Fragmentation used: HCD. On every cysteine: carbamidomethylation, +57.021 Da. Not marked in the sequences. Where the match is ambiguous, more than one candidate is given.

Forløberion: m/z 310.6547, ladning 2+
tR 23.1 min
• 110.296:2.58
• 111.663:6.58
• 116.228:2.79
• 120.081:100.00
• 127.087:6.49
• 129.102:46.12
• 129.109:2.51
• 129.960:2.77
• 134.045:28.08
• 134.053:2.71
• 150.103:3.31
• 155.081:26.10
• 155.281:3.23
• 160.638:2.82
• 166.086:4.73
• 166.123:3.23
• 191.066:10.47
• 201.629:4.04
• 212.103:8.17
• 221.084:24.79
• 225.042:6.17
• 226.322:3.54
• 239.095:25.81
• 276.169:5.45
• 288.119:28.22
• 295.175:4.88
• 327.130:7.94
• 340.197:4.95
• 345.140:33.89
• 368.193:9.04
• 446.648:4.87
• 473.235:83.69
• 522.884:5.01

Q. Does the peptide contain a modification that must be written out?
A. No modifications to list.

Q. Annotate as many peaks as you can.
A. 134.045 [y1 +D], 191.066 [y2 +G], 288.119 [y3 +P], 345.140 [y4 +G], 473.235 [y5 +K], 276.169 [b2 +FK], 327.130 [y4-18], 127.087 [int(GP-28)], 155.081 [int(GP)], 212.103 [int(GPG)], 340.197 [int(KGPG)], 120.081 [immonium F]

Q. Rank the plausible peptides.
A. FKGPGD
Reliability: high
Competing matches: none

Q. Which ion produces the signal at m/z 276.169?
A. The annotation at m/z 276.169 is b2, which stands for the first 2 residues (FK), charge 1+.

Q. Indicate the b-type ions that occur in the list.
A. b2.